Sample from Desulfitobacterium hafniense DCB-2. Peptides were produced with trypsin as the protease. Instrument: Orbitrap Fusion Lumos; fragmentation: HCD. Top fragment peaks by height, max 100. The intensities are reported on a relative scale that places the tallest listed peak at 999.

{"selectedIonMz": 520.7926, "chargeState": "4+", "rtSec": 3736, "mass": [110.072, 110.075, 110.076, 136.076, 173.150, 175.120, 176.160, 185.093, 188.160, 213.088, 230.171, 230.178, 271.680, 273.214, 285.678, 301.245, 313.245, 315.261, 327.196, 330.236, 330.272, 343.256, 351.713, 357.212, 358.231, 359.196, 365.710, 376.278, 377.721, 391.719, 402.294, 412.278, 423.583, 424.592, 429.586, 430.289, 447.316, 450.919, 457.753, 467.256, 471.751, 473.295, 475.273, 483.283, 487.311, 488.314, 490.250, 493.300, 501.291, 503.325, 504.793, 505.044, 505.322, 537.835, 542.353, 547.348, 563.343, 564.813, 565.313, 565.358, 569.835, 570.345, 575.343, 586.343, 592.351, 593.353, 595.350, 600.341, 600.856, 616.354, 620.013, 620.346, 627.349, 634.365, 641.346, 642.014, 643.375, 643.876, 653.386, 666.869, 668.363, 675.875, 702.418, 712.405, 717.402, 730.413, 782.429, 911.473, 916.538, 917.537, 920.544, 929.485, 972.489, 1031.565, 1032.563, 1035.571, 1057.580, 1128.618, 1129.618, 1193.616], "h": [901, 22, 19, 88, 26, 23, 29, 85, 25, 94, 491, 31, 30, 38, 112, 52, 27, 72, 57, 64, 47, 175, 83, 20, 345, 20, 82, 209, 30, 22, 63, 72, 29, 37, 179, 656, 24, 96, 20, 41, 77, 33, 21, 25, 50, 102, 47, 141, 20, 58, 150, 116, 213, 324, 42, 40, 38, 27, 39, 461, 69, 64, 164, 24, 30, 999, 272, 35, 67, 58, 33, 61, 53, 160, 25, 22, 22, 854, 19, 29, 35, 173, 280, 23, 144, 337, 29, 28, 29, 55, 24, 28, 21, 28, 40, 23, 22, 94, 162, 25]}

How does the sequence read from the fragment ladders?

A precursor at m/z 520.7926 with charge 4+ means a neutral mass of 2079.141 Da.

y series (read from the C-terminus; start 19.018, water plus a proton):
y1 376.278: +357.260 = K(+229.16)
y2 505.322: +129.044 = E
y3 634.365: +129.043 = E
What remains between the final y ion and the whole peptide (MH+)? 1445.78 = an unread stretch

With a proton (1.007) as the starting point, the b ladder from the N-terminus reads:
b1 343.256: +342.249 = L/I with the terminal +229.16
b2 430.289: +87.033 = S
b3 593.353: +163.064 = Y
b4 730.413: +137.060 = H

b 730.413 plus y 634.365 differs from the neutral mass plus two protons by 716.38 = an unread stretch

These steps get as far as (tmt)-LSYH[gap 716.38]EEK(tmt), leaving the gaps open. L is written for L/I.

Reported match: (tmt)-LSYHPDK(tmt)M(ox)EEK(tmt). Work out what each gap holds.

The gap of 716.38 is PDK(tmt)M(ox), calculated 716.373.
Peptide mass: 2079.128 Da (calculated).

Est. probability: 0.99
Assigned peaks:
* 376.278 = y1+
* 505.322 = y2+
* 634.365 = y3+
* 569.835 = y5++
* 627.349 = y6++
* 675.875 = y7++
* 450.919 = y7+++
* 343.256 = b1+
* 430.289 = b2+
* 593.353 = b3+
* 730.413 = b4+
* 365.710 = b4++
* 471.751 = b6++
* 487.311 = y2-H2O+
* 616.354 = y3-H2O+
* 717.402 = y4-CH4SO+
* 537.835 = y5-CH4SO++
* 595.350 = y6-CH4SO++
* 643.876 = y7-CH4SO++
* 666.869 = y7-H2O++
* 412.278 = b2-H2O+
* 575.343 = b3-H2O+
* 712.405 = b4-H2O+
* 315.261 = a1+
* 402.294 = a2+
* 565.358 = a3+
* 702.418 = a4+
* 504.793 = precursor-CH4SO++++
* 185.093 = int(PD-CO)
* 213.088 = int(PD)
* 473.295 = int(DK(tmt))
* 570.345 = int(PDK(tmt))
* 110.072 = imm(H)
* 136.076 = imm(Y)
* 230.171 = tag ion
* 505.044 = precursor-CH4SO++++ iso1